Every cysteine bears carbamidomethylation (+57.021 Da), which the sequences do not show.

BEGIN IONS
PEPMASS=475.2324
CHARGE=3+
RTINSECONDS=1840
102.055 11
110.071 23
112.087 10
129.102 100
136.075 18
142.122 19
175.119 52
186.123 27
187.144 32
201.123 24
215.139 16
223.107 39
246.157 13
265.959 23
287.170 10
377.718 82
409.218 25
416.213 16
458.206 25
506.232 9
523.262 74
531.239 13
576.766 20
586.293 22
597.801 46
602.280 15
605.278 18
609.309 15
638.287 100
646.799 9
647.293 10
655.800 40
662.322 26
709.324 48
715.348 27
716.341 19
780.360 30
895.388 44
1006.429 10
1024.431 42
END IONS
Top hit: ITGKEDAAN(+0.98)NYAR - 0.99
PTMs: deamidation on N9; Matched intensity: 57%; Backbone bonds with an ion: 12 of 12; Residues whose order the peaks leave open: none
Labelled peaks: 102.06 imm. E; 112.09 imm. R-NH3; 136.08 imm. Y; 175.12 y1; 186.12 internal GK; 187.14 a2; 215.14 b2; 246.16 y2; 287.17 internal TGK; 409.22 y3; 416.21 internal TGKE; 506.23 y4-NH3; 523.26 y4; 576.77 y10^2+; 605.28 y11^2+; 638.29 y5; 646.80 y12-H2O^2+; 647.29 y12-NH3^2+; 655.80 y12^2+; 709.32 y6; 780.36 y7; 895.39 y8; 1006.43 y9-H2O; 1024.43 y9

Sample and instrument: Origin (species): Homo sapiens. Conditions of this sample: material: lung tissue; clinical group: adjacent non-malignant lung tissue; method: nanoLC-MS/MS, Q Exactive Plus, data-dependent, label-free. Ion dissociation was performed by HCD.